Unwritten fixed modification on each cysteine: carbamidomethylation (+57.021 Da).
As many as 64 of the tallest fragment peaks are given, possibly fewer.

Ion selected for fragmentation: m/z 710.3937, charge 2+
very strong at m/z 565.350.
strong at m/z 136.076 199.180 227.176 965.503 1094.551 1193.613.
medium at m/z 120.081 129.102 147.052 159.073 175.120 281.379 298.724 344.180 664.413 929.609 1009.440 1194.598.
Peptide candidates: {"ILVEGEDVPPPVR": "high"}
Chemical formula: C64H106N16O20
Monoisotopic mass: 1418.7769 Da
Precursor error: -2.9 ppm
Explained intensity: 72%
Backbone bonds with an ion: 6 of 12
Protein: RNA helicase (LOC113508964, A0A7E5X5F7)
Fragment annotation: y1 = 175.120; a2 = 199.180; b2 = 227.176; y5 = 565.350; y6 = 664.413; y9 = 965.503; y10 = 1094.551; y11 = 1193.613

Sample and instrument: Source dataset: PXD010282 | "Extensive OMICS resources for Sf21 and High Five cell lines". The study covers Spodoptera frugiperda and Trichoplusia ni. Sample conditions: strain: High Five; material: cells; extract: tryptic peptides, high pH reversed-phase prefractionated; method: MaxQuant Andromeda peak list, HCD FTMS. The protein sample was treated with trypsin for digestion. The peak lists were processed by MaxQuant, which moves fragments of known charge to their 1+ m/z.